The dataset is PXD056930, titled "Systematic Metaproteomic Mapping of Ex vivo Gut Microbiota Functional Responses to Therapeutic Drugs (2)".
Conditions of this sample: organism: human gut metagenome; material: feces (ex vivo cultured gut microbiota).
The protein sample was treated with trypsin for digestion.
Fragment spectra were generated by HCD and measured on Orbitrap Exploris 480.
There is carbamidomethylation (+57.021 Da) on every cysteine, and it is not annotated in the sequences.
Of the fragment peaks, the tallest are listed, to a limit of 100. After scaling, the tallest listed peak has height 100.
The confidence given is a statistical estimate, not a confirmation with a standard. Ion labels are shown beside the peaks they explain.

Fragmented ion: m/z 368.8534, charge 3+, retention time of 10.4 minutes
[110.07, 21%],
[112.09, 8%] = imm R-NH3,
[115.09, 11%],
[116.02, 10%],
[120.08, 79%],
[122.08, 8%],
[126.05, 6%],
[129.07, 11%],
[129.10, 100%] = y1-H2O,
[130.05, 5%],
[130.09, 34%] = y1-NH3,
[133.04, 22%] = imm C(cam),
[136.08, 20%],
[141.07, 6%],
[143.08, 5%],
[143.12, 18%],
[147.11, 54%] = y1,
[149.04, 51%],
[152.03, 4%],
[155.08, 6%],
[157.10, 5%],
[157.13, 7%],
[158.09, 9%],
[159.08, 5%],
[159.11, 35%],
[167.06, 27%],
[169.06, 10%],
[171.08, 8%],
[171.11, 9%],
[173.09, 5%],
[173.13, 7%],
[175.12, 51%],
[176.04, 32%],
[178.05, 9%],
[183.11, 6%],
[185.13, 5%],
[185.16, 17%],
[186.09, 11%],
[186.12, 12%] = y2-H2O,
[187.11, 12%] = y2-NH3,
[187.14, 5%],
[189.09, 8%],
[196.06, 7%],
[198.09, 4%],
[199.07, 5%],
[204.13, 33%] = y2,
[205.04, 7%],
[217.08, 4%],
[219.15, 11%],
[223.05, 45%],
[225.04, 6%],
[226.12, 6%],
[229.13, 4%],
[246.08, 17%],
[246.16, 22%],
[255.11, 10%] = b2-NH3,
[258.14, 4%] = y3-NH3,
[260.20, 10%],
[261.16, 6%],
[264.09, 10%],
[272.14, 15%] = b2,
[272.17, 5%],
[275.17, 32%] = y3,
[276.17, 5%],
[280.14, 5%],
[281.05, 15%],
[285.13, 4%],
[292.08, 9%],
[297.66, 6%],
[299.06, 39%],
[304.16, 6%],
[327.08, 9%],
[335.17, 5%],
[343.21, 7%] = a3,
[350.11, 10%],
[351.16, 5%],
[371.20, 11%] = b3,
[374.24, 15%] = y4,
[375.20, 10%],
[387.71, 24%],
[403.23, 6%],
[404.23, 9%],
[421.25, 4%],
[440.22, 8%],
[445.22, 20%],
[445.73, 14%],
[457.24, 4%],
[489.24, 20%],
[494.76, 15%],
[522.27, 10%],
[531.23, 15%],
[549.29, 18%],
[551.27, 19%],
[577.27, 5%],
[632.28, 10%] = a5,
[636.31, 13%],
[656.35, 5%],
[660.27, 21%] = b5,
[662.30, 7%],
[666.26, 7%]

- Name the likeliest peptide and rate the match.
  - DRVCEAVAGK 0.99

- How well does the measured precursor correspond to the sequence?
  By calculation the m/z is 368.8537, which means an error of -0.9 ppm.

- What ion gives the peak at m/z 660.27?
  That peak, m/z 660.27, is b5: the first 5 residues (DRVCE), charge 1+.